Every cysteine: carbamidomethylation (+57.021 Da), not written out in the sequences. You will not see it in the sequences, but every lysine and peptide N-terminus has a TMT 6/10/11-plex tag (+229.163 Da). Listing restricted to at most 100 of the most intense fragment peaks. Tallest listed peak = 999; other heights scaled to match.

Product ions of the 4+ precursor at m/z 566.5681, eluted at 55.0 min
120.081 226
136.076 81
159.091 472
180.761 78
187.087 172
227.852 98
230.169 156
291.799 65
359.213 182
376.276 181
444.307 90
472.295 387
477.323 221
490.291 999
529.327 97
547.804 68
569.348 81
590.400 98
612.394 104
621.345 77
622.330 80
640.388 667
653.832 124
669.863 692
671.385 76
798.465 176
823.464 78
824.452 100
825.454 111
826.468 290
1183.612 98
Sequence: EIPAWVPFDPAAQITK, carrying a sodium ion in place of a proton (+21.982 Da) at an undetermined site
Estimated confidence: very likely, 90%
Next best: none found
Source protein: Zinc-alpha-2-glycoprotein (AZGP1, P25311); Protein positions: 150-165; Taxon: Homo sapiens
Annotation: y_10 2+ 669.863, b_4 640.388, imm. W 159.091, b_2 472.295, b_5 826.468, imm. F 120.081, y_2 477.323, b_1 359.213, y_1 376.276, a_5 798.465, tag ion 230.169, a_4 612.394, y_3 590.400, a_2 444.307, b_3 569.348, y_9 2+ 621.345, y_8 2+ 547.804

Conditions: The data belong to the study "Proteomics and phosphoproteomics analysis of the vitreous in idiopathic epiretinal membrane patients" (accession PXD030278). The sample analysed here came from Homo sapiens. Recorded for this sample: material: vitreous humor. Protease for the digest: trypsin. Instrument = Orbitrap Exploris 480; fragmentation = HCD.